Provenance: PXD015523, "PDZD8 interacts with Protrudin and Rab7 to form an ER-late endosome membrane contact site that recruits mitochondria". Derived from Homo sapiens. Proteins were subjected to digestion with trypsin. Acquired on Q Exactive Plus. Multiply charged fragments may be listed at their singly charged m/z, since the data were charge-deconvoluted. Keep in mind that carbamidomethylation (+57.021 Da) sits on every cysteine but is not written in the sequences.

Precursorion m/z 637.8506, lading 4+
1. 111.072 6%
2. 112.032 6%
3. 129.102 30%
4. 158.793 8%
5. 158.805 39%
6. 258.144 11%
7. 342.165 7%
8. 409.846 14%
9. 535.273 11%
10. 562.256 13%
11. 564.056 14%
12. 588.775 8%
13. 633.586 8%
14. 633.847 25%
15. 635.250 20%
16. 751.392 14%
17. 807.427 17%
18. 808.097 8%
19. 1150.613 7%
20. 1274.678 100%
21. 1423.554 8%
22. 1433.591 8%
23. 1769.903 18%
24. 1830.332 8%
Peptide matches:
1. STYGLSIILPQTELSFYLPLHR: low
2. LQHAAELIKTVASRYDEYVNVK with an M+1 precursor: very low
Peaks accounted for under the best match: 1274.68 b12+; 258.14 GLS internal; 633.59 precursor-NH3++++